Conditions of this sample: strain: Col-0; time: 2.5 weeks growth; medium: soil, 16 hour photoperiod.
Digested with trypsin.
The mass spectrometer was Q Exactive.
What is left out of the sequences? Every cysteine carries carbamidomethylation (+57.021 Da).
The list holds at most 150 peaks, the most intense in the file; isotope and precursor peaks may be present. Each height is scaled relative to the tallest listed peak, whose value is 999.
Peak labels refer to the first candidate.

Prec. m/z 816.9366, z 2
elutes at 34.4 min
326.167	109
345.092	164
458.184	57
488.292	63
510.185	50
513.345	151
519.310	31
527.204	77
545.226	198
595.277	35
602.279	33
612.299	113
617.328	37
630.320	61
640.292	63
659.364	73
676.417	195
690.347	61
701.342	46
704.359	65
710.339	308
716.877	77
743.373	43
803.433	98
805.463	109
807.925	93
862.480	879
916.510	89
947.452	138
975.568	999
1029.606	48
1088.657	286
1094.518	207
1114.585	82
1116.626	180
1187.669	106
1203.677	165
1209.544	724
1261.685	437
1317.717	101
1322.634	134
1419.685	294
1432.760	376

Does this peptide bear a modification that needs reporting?
Modifications to report: none.

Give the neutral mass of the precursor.
M = (m/z − 1.00728) × 2 = 1631.859 Da.

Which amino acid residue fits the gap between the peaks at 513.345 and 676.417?
The gap equals 163.072 and corresponds to tyrosine (Y), which has a residue mass of 163.063.

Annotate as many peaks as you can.
513.345,y4
676.417,y5 +Y
805.463,y6 +E
862.480,y7 +G
975.568,y8 +L
488.292,y8^2
1088.657,y9 +I
1203.677,y10 +D
1317.717,y11 +N
659.364,y11^2
1432.760,y12 +D
716.877,y12^2
545.226,b5
527.204,b5-H2O
640.292,b6-H2O
807.925,precursor-H2O^2

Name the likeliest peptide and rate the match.
SIDNDILGEYPIKR
Confidence in the match: high
Another precursor seems to contribute: VNPIDFENSEGNLGK, charge 2, m/z 816.90; its peaks: y6 617.328, y7 704.359, y9 947.452, y10 1094.518, y11 1209.544, y12 1322.634, y13 1419.685